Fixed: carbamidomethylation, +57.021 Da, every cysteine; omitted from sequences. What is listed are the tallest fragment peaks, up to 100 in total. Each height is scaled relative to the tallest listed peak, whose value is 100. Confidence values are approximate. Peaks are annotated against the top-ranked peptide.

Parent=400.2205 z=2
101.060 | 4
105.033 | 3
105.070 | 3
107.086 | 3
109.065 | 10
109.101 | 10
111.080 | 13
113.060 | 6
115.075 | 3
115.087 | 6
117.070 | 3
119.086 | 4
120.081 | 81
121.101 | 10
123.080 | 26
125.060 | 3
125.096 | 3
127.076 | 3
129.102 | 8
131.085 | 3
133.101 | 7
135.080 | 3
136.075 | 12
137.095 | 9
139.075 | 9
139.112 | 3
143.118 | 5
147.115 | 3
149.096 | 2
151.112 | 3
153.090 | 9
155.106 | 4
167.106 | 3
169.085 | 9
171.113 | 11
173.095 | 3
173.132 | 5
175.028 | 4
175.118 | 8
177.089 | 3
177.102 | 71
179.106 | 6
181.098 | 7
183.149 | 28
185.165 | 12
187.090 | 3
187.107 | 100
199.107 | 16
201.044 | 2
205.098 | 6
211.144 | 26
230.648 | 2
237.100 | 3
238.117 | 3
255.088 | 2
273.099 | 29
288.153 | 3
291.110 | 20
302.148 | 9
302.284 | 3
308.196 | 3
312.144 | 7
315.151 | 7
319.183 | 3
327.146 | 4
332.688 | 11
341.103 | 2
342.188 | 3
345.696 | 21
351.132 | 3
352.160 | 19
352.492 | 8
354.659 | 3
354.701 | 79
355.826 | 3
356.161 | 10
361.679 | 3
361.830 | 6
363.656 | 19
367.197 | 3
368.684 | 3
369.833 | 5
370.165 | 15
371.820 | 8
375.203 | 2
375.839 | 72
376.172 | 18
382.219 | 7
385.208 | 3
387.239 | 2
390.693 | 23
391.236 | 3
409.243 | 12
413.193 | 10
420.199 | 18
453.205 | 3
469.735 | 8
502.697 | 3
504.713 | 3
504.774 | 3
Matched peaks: 187.107: y2, 288.153: y3, 385.208: y4, 205.098: b2, 302.148: b3, 367.197: y4-H2O, 177.102: a2, 308.196: int(PLP), 409.243: int(PLPT), 120.081: imm(F)
Best match: GFPLPTPA
Posterior probability: 45%
Runners-up: none of these (55%)
Neutral mass: 798.426 Da

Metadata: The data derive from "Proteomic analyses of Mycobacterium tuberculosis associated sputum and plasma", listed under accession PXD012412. Species in the dataset: Mycobacterium tuberculosis and Homo sapiens. Conditions of this sample: extract: FASP tryptic digest. Enzyme: trypsin. Acquisition: HCD on Q Exactive.